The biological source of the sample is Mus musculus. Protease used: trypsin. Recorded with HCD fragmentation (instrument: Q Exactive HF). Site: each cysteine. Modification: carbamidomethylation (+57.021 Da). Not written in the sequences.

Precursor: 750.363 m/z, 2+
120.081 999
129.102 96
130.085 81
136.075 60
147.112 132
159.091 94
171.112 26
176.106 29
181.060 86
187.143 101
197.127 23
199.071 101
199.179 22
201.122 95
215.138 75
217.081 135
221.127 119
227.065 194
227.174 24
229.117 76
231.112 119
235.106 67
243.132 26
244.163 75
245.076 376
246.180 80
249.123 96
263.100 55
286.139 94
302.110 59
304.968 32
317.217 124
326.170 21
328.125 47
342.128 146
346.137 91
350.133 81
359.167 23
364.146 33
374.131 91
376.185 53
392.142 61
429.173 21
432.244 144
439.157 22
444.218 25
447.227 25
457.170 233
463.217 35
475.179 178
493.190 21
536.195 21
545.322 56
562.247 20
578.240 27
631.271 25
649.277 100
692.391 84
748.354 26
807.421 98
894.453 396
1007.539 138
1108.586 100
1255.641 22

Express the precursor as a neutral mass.
By the relation M = (m/z − 1.00728) × 2, M is 1498.711 Da.

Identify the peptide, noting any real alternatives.
  EDFTLSDFIN[Deamidated]AVK, probability 99%

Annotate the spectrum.
Imm-F = 120.081, y1-H2O = 129.102, y1-NH3 = 130.085, y1 = 147.112, internal AV = 171.112, internal TL-CO = 187.143, internal TL-H2O = 197.127, internal LS = 201.122, internal TL = 215.138, a2 = 217.081, internal FT-CO = 221.127, b2-H2O = 227.065, internal IN[Deamidated] = 229.117, internal FT-H2O = 231.112, internal DF-CO = 235.106, b2 = 245.076, y2 = 246.180, internal FT = 249.123, internal DF = 263.100, internal N[Deamidated]AV = 286.139, y3 = 317.217, internal SDF = 350.133, a3 = 364.146, b3-H2O = 374.131, internal DFI = 376.185, b3 = 392.142, y4 = 432.244, internal LSDF = 463.217, b4-H2O = 475.179, b4 = 493.190, y5 = 545.322, y6 = 692.391, y7 = 807.421, y8 = 894.453, y9 = 1007.539, y10 = 1108.586, y11 = 1255.641

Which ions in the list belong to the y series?
y1, y2, y3, y4, y5, y6, y7, y8, y9, y10 and y11.